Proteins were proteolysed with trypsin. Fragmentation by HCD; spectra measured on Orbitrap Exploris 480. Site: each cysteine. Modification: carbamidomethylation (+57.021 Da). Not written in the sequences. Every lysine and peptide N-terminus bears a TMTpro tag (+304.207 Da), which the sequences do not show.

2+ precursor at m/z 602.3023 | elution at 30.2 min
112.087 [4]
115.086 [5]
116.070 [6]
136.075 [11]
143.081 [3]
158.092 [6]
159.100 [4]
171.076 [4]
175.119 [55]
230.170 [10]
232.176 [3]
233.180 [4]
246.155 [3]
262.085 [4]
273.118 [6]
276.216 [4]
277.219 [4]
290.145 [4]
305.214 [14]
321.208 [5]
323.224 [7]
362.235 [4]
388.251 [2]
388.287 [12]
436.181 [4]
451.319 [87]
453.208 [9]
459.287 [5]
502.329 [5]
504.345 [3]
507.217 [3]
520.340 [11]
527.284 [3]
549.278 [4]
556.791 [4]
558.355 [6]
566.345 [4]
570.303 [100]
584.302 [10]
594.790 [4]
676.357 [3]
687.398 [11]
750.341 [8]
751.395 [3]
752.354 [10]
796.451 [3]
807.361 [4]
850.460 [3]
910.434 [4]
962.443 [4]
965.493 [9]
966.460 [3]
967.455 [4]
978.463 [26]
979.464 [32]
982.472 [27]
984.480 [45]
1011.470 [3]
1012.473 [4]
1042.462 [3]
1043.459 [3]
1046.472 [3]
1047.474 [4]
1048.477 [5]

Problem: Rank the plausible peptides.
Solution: M[Oxidation]AVEYDR 0.98

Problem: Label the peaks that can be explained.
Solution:
  112.09 immonium R-NH3
  136.08 immonium Y
  158.09 y1-NH3+
  175.12 y1+
  273.12 y2-NH3+
  290.15 y2+
  305.21 cleaved tag
  436.18 y3-NH3+
  453.21 y3+
  459.29 b2-CH4SO+
  558.36 b3-CH4SO+
  570.30 precursor-CH4SO++
  687.40 b4-CH4SO+
  751.40 b4+
  752.35 y6+
  850.46 b5-CH4SO+
  965.49 b6-CH4SO+
  1011.47 b6-H2O+